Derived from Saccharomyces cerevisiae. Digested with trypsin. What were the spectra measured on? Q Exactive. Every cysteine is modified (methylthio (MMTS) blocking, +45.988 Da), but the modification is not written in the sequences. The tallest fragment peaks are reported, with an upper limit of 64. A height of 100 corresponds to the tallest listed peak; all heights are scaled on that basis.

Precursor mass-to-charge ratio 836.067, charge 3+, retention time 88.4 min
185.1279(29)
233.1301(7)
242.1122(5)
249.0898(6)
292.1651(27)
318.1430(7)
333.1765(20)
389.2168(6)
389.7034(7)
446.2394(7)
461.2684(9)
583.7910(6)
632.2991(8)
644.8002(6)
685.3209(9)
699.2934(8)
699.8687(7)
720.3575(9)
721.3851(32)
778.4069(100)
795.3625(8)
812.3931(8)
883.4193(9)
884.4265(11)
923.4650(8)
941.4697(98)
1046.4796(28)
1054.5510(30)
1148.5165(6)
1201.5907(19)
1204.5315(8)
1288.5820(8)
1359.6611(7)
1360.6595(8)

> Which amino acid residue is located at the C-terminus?
Lysine, symbol K.

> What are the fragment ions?
333.1765 y3, 461.2684 y4, 721.3851 y6, 778.4069 y7, 389.7034 y7 2+, 941.4697 y8, 1054.5510 y9, 1201.5907 y10, 1359.6611 y12, 812.3931 y14 2+, 185.1279 b2, 720.3575 b6, 883.4193 b7, 1046.4796 b8, 1204.5315 b10, 923.4650 y8-H2O, 1288.5820 b11-NH3, 249.0898 int TM(ox), 292.1651 int YK, 318.1430 int YGP, 389.2168 int PYK, 446.2394 int GPYK, 1360.6595 y12 isotope

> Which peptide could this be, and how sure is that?
1. IAYKEDYYTGTM(ox)IYGPYKGEK	near certain